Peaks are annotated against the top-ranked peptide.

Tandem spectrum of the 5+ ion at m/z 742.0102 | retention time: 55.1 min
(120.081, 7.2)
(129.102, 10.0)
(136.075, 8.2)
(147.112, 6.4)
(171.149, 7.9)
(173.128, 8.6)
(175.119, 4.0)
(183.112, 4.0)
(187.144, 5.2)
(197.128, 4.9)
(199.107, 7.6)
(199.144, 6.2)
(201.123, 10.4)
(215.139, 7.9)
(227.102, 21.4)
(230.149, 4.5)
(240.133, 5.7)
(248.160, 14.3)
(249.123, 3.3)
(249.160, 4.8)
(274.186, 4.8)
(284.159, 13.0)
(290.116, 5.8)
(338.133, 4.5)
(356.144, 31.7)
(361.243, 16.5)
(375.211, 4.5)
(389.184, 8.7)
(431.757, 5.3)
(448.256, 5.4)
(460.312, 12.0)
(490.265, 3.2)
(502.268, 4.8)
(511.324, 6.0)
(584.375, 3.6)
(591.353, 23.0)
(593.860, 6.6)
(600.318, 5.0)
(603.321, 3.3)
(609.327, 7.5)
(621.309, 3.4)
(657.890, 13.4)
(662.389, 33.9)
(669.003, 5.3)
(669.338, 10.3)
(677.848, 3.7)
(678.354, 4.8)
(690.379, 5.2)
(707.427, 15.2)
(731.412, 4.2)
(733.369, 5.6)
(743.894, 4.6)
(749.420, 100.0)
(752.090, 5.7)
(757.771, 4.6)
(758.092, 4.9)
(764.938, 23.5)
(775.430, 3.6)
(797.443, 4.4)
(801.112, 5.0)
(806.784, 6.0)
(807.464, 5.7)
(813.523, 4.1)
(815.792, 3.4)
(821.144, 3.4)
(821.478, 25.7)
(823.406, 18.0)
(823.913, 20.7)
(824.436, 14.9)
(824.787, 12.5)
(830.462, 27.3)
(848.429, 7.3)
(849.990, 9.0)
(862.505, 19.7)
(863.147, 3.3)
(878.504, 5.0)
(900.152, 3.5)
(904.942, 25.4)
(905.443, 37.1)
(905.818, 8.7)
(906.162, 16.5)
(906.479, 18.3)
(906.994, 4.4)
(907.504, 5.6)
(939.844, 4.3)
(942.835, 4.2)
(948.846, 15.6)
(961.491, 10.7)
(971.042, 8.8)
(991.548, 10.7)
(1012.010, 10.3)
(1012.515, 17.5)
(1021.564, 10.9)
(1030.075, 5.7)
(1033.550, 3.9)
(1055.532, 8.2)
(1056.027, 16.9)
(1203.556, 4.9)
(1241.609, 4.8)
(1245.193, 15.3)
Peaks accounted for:
  147.112 y1
  248.160 y2
  361.243 y3
  460.312 y4
  591.353 y5
  662.389 y6
  749.420 y7
  375.211 y7^2
  862.505 y8
  431.757 y8^2
  991.548 y9
  609.327 y11^2
  199.144 b2
  584.375 b5
  813.523 b7
  593.860 b10^2
  657.890 b11^2
  707.427 b12^2
  764.938 b13^2
  821.478 b14^2
  849.990 b15^2
  878.504 b16^2
  971.042 b18^2
  1021.564 b19^2
  806.784 b22^3
  1245.193 b23^2
  830.462 b23^3
  905.818 b25^3
  948.846 b26^3
  129.102 y1-H2O
  230.149 y2-H2O
  731.412 y7-H2O
  600.318 y11-H2O^2
  824.436 y15-NH3^2
  171.149 a2
  173.128 int IS-CO
  183.112 int IS-H2O
  187.144 int LT-CO
  197.128 int LT-H2O
  199.107 int PE-CO
  201.123 int IS
  215.139 int LT
  227.102 int PE
  249.123 int TF
  290.116 int SAM
  338.133 int PEE-H2O
  356.144 int PEE
  389.184 int SAMV
  448.256 int KTFA
  490.265 int TKPY
  502.268 int PYIQ
  120.081 Imm-F
  136.075 Imm-Y
Plausible peptides:
1) VVEKKTKPYIQVDIGGGQTKTFAPEEISAMVLTK [secure, 99%]
Modifications: none | Molecular formula: C167H277N41O51S | Monoisotopic mass: 3705.0063 Da | Explained intensity: 63% | Bond coverage: 23 of 33 | Protein: Endoplasmic reticulum chaperone BiP (HSPA5, P11021) | Order taken from the database: E3-K5, T6-K7, P8-I10, G17-Q18, K20-F22, P24-E25

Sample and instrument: Sample: Homo sapiens. The peptides result from digestion with trypsin. Ion dissociation was performed by HCD.